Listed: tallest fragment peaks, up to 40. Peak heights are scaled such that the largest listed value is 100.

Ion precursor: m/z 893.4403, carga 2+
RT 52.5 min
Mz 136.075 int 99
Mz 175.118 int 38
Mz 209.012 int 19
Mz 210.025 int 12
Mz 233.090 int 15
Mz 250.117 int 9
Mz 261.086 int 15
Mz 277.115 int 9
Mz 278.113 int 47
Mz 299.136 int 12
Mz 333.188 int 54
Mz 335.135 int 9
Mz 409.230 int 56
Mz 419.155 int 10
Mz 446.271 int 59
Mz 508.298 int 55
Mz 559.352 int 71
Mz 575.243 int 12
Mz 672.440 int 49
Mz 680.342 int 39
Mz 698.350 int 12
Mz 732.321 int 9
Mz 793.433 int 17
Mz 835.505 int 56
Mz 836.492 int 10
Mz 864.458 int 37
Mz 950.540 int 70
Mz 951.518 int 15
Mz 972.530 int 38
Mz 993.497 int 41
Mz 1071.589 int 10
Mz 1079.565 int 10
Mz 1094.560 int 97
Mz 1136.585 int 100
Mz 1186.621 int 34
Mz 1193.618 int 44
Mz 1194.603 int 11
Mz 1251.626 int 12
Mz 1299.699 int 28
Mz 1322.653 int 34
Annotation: 175.118 is y(1) | 299.136 is b(4)-18 | 409.230 is y(3) | 508.298 is y(4) | 575.243 is b(6)-18 | 680.342 is y(6) | 793.433 is y(7) | 864.458 is y(8) | 993.497 is y(9) | 1094.560 is y(10) | 1193.618 is y(11) | 1322.653 is y(12)
First choice: GTSAFEVTEALGDVPHR
Confidence: 0.99
PTMs: none
Calculated mass: 1784.8693 Da
Precursor mass error: -1.8 ppm
Share of listed intensity explained: 35%
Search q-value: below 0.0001
Protein: Transketolase (RAM_03330, A0A9R0NR95)
Protein positions: 246-262
Order not fixed by the main ion series: G1-F5, G12-D13, P15-H16

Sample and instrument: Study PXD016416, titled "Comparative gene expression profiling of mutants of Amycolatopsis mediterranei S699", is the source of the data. Sample from Amycolatopsis mediterranei S699. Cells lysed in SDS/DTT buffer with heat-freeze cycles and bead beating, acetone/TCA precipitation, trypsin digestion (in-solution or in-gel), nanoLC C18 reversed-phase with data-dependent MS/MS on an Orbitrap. Conditions of this sample: material: cells. Cleaved with trypsin. Acquisition instrument: Q Exactive.